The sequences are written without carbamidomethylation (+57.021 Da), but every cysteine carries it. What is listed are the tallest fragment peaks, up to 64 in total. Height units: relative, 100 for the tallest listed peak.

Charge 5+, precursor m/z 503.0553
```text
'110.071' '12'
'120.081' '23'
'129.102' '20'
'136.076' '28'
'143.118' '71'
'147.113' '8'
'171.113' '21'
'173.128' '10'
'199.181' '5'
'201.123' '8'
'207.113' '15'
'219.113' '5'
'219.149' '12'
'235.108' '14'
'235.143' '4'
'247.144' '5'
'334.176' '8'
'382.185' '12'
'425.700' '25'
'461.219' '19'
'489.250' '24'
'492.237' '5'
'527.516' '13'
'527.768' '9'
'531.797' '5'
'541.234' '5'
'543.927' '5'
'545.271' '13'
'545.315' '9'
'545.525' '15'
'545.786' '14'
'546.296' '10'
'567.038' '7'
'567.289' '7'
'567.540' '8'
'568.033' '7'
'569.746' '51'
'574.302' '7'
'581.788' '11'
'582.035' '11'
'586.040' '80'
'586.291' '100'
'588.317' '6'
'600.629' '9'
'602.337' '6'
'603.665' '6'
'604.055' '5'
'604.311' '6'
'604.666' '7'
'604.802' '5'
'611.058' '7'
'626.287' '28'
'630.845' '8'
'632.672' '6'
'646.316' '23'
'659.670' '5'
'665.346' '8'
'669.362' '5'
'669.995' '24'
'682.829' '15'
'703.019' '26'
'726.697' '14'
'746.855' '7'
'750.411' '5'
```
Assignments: Imm-H (110.071); Imm-Y (136.076); a2 (143.118); b2 (171.113); internal YA-CO (207.113); internal YA (235.108); b3 (334.176); y7++ (382.185); y8++ (425.700); y9++ (461.219); y10++ (541.234); y15+++ (543.927); y11++ (569.746); b11++ (574.302); y17+++ (600.629); y12++ (626.287); b12++ (630.845); y18+++ (646.316); y19+++ (669.995); y13++ (682.829); y20+++ (703.019); y21+++ (726.697); y14++ (746.855)
Possible sequences:
1) AVYAVAHGLHQLLGCASGACSRGR [almost certain]
Explained intensity: 46%
Bonds covered: 15 of 23
Neutral mass: 2510.240 Da
Order taken from the database: A1-V2, G8-L9, G18-R24

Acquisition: The data were collected using HCD fragmentation. Source: synthetic peptides.